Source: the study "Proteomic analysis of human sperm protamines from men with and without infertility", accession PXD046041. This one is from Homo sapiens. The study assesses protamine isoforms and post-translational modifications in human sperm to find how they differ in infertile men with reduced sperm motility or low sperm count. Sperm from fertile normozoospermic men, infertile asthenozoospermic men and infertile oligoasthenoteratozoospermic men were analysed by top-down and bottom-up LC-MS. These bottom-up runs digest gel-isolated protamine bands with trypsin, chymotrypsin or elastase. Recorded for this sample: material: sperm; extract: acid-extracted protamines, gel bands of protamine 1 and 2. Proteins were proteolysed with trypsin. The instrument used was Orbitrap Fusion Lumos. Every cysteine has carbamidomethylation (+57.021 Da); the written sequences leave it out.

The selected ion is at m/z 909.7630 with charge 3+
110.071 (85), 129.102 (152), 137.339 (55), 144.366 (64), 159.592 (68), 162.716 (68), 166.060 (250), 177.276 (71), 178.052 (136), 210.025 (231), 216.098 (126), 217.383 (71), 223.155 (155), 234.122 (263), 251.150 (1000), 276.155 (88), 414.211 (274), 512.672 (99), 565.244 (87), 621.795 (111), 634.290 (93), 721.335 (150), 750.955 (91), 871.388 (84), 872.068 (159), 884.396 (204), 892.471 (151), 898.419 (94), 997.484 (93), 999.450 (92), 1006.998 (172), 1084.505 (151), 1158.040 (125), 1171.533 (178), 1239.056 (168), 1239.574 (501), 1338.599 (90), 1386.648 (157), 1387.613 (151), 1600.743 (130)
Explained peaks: y2 +EK = 276.16, y6 = 721.34, y7 +Y = 884.40, y8 +I = 997.48, y9 +S = 1084.51, y10 +S = 1171.53, y12 +SQ = 1386.65, y14 +DV = 1600.74, y18(2+) = 1007.00, y22(2+) = 1239.06, y23(3+) +H = 872.07, b2 +LH = 251.15, b3 +Y = 414.21, b8 = 871.39, b9 +Q = 999.45, b11(2+) +KD = 621.80, y1-H2O = 129.10, a2 = 223.16, int(SQ) = 216.10, imm H = 110.07
Rank 1: LHYGEN(+0.98)GVQKDVSQSSIYSQTEEK
Certainty: 95%
Alternatives: none
Chemical formula: C116H179N31O45; Monoisotopic mass: 2726.2671 Da; Explained intensity: 57%; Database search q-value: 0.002; Protein's organism: Homo sapiens; Stretches of unproven order: G4-N6, G7-V8, S13-Q14, S19-E22, E23-K24